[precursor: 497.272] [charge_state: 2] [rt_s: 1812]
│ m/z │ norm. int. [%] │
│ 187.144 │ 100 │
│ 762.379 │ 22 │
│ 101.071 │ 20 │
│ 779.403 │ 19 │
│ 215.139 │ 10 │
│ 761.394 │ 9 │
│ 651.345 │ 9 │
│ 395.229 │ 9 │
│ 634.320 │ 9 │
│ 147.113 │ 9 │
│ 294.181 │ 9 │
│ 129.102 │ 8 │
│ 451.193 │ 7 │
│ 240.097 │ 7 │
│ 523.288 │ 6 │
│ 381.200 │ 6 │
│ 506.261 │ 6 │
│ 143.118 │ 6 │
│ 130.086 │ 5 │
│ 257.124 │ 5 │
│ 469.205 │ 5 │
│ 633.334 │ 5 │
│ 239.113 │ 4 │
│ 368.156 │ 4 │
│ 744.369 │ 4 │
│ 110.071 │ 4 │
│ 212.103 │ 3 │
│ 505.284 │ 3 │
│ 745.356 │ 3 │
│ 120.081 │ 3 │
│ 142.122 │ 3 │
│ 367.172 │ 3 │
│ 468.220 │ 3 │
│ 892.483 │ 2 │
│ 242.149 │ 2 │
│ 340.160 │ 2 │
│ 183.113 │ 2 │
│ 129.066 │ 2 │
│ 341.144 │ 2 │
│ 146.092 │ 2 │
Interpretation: TLQQQTFK (0.99)
Monoisotopic mass: 992.5291 Da; Explained intensity: 80%; Observed mass: 992.529 Da; Order not fixed by the main ion series: none
Identified fragments: immonium Q (101.071), immonium F (120.081), y1-H2O (129.102), y1-NH3 (130.086), y1 (147.113), a2 (187.144), b2 (215.139), internal LQ (242.149), internal QQ (257.124), y2 (294.181), y6-H2O^2+ (381.200), y3 (395.229), y4-NH3 (506.261), y4 (523.288), y5-H2O (633.334), y5-NH3 (634.320), y5 (651.345), y6-H2O (761.394), y6-NH3 (762.379), y6 (779.403), y7 (892.483)

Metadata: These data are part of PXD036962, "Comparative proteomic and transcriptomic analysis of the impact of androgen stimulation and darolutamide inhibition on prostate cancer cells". Organism of origin: Homo sapiens. The proteins were cleaved with trypsin. Instrument: Q Exactive Plus, HCD.